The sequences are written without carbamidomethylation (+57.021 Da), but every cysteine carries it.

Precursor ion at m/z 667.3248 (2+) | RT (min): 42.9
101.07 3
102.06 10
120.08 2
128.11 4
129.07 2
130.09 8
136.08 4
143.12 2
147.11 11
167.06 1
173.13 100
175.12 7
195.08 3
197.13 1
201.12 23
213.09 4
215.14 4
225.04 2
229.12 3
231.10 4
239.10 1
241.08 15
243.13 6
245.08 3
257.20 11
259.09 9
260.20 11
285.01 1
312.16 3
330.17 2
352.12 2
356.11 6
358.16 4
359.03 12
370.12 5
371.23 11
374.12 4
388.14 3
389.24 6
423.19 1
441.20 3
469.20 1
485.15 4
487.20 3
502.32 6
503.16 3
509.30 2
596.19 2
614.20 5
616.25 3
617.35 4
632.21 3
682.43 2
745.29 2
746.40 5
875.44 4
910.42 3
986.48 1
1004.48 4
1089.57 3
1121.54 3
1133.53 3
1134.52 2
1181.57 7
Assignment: SLEEEEDIELK - very strong
Modifications: none | Chemical formula: C56H92N12O25 | Monoisotopic mass: 1332.6297 Da | Precursor mass error: +4.0 ppm | Matched intensity: 73% | Neutral mass: 1332.635 Da
Matched peaks: 147.11 [y1], 260.20 [y2], 389.24 [y3], 502.32 [y4], 617.35 [y5], 746.40 [y6], 875.44 [y7], 1004.48 [y8], 1133.53 [y9], 201.12 [b2], 330.17 [b3], 130.09 [y1-NH3], 371.23 [y3-H2O], 986.48 [y8-H2O], 312.16 [b3-H2O], 441.20 [b4-H2O], 173.13 [a2], 215.14 [int(LE-CO)], 229.12 [int(DI)], 231.10 [int(EE-CO)], 241.08 [int(EE-H2O)], 243.13 [int(LE)], 245.08 [int(ED)], 259.09 [int(EE)], 356.11 [int(EED-H2O)], 358.16 [int(EDI)], 370.12 [int(EEE-H2O)], 374.12 [int(EED)], 388.14 [int(EEE)], 487.20 [int(EEDI)], 503.16 [int(EEED)], 102.06 [imm E]

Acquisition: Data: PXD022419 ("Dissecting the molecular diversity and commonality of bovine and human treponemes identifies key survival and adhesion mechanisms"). Protease: trypsin. Instrument used: Q Exactive.